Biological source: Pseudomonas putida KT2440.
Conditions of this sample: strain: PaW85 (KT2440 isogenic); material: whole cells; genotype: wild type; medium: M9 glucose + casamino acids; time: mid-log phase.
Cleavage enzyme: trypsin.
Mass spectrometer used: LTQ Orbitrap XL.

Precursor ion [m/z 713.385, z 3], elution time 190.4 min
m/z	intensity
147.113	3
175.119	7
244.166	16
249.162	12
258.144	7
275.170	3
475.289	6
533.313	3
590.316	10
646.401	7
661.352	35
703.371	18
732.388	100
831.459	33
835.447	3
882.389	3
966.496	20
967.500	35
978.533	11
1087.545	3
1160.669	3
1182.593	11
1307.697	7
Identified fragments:
mz,ion
147.113,y1+
275.170,y2+
475.289,y4+
590.316,y5+
661.352,y6+
732.388,y7+
831.459,y8+
978.533,y9+
533.313,b5+
646.401,b6+
1307.697,b12+
258.144,y2-NH3+
Candidate: GKYALLLNTDAFVAADSLQK
P(correct): 0.99
Calculated monoisotopic mass: 2137.1419 Da | Explained intensity: 63% | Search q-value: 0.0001 | From protein: Glycosyl transferase (PP_3135, Q88I66) | Location: 83-102 | Organism: Pseudomonas putida | Observed mass: 2137.133 Da